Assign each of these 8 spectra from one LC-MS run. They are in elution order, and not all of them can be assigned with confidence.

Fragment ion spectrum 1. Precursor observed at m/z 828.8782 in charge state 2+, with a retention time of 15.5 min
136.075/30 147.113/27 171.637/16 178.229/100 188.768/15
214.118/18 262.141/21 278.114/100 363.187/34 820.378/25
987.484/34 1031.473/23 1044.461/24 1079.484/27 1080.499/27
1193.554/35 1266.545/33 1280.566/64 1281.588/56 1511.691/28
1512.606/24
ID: YNVSNGGPAPESVTDK + a sodium ion in place of a proton (+21.982 Da) (site open)
Assignment confidence: 40%
Other candidates: none of these [60%]
Identified fragments:
mz,ion
136.08,imm Y
147.11,y1
214.12,int NV
262.14,y2
278.11,b2
363.19,y3
820.38,prec-NH3^2
1079.48,y11
1193.55,y12
1280.57,y13

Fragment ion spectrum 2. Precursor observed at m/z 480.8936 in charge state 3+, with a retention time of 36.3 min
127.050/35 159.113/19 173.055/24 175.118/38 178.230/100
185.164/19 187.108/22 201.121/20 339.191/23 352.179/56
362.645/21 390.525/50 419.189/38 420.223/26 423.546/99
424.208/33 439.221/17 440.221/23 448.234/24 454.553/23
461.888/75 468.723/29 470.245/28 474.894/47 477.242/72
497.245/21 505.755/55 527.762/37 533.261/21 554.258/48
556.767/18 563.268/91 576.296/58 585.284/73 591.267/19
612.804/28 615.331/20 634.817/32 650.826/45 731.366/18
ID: GDVDDIVLVGGSTR plus a calcium ion in place of two protons (+37.947 Da), site not determined
Assignment confidence: 40%
Other candidates: none of these [60%]
Identified fragments:
mz,ion
173.06,b2
175.12,y1
420.22,y4
423.55,y12^3
461.89,y13^3
474.89,prec-H2O^3
477.24,y5
527.76,y10^2
585.28,y11^2
634.82,y12^2

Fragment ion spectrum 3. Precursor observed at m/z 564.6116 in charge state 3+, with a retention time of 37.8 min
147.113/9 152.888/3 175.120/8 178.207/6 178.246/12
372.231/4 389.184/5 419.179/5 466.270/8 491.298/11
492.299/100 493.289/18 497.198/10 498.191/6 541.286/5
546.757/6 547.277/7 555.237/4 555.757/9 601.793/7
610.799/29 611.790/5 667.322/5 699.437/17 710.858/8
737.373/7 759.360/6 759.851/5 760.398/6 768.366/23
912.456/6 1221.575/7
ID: GVDSIPAAEDPGVLSVK plus a calcium ion in place of two protons (+37.947 Da), site not determined
Assignment confidence: 40%
Other candidates: none of these [60%]
Identified fragments:
mz,ion
147.11,y1
601.79,y12-H2O^2
610.80,y12^2
699.44,y7
710.86,y14^2
759.36,y15-H2O^2
759.85,y15-NH3^2
768.37,y15^2

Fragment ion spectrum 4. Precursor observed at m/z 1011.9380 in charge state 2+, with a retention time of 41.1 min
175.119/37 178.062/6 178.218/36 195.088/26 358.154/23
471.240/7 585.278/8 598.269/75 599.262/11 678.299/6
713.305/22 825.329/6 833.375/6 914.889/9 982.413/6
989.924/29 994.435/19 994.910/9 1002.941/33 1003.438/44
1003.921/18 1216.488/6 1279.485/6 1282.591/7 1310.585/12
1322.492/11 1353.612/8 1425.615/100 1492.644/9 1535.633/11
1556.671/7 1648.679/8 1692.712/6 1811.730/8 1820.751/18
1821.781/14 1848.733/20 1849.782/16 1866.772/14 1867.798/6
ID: GHYLNVTAATMEDMYER with a sodium ion in place of a proton (+21.982 Da); the site is not settled
Assignment confidence: 90%
Identified fragments:
mz,ion
175.12,y1
195.09,b2
358.15,b3
471.24,b4
585.28,b5
598.27,y4
713.31,y5
833.38,y14^2
914.89,y15^2
1002.94,prec-H2O^2
1003.44,prec-NH3^2
1282.59,a12
1310.59,b12
1322.49,y11-NH3
1425.62,b13
1535.63,y13-NH3
1556.67,b14
1648.68,y14-NH3
1811.73,y15-NH3
1848.73,b16

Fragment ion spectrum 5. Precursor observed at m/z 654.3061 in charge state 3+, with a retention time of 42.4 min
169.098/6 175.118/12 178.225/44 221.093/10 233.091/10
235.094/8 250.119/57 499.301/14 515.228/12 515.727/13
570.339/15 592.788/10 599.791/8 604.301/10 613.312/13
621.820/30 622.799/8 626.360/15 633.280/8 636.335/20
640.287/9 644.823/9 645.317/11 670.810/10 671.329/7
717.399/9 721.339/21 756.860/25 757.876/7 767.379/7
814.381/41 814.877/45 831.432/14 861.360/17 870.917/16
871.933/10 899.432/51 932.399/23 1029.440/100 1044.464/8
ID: YGLDATSVGDEGGFAPNIR, carrying a sodium ion in place of a proton (+21.982 Da) at an undetermined site
Assignment confidence: 90%
From protein: Uncharacterized protein (I4F81_006518, A0ACC3C1X4) | Residues: 215-233
Identified fragments:
mz,ion
175.12,y1
221.09,b2
499.30,y4
570.34,y5
670.81,y13^2
717.40,y6
721.34,y14^2
756.86,y15^2
814.38,y16^2
814.88,y16^2+i
831.43,y8
870.92,y17^2
899.43,y18^2

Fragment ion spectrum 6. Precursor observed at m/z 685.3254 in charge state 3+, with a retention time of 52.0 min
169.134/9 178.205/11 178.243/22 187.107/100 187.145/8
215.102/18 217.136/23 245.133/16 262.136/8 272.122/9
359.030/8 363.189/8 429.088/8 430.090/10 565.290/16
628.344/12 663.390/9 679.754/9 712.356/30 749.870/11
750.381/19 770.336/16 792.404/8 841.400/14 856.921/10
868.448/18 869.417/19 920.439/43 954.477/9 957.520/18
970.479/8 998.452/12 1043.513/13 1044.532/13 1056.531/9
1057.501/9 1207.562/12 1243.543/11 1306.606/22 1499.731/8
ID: DVGAEYIVESTGVFTTTDK and a sodium ion in place of a proton (+21.982 Da), position not fixed by the fragments
Assignment confidence: 90%
Identified fragments:
mz,ion
187.11,a2
215.10,b2
262.14,y2
272.12,b3
363.19,y3
565.29,y5
712.36,y6
868.45,y8
920.44,y17^2
998.45,b9
1056.53,y10
1207.56,y11
1243.54,b12
1306.61,y12

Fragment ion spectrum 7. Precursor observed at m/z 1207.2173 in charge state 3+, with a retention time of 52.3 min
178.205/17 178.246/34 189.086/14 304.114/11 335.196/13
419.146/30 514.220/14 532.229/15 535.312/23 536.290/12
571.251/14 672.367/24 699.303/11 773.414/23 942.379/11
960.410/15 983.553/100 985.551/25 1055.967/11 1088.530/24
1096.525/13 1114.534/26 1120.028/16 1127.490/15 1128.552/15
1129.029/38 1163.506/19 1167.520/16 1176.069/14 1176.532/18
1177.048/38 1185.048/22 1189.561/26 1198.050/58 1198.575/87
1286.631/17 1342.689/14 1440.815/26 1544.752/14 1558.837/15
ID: TSDDLGAGDQGIM(+15.99)FGYATNESEDLMPLTHSLSTK with an M+2 precursor
Assignment confidence: 70%
Other candidates: TSDDLGAGDQGIMFGYATNESEDLM(+15.99)PLTHSLSTK with an M+2 precursor [15%]
Too few site-determining ions to place the modification firmly.
Identified fragments under the best match:
mz,ion
189.09,b2
304.11,b3
335.20,y3
419.15,b4
514.22,b5-H2O
532.23,b5
535.31,y5
672.37,y6
699.30,b8-H2O
773.41,y7
942.38,b10-H2O
960.41,b10
983.55,y9
1088.53,y20-H2O^2
1342.69,y12

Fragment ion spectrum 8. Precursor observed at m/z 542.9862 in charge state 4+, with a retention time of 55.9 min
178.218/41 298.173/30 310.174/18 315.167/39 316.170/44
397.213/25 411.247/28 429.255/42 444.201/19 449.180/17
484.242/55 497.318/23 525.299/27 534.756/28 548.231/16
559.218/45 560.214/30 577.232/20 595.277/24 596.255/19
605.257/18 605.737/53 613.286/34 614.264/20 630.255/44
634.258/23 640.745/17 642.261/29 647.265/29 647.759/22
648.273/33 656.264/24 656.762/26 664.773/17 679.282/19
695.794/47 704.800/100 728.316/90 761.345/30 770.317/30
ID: QAFDDAIAELDTLDESSYK plus a calcium ion in place of two protons (+37.947 Da), site not determined
Assignment confidence: 40%
Other candidates: none of these [60%]
Identified fragments:
mz,ion
310.17,y2
397.21,y3
484.24,y4
559.22,b5-H2O
560.21,b5-NH3
577.23,b5
595.28,y5-H2O
596.26,y5-NH3
613.29,y5
630.26,b6-H2O
648.27,b6
695.79,y12-H2O^2
704.80,y12^2
728.32,y6
761.35,b7

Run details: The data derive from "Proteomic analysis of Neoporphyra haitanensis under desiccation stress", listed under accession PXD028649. This sample is of Pyropia haitanensis origin. Digestion enzyme: trypsin. Fragment spectra were generated by HCD and measured on Orbitrap Fusion Lumos.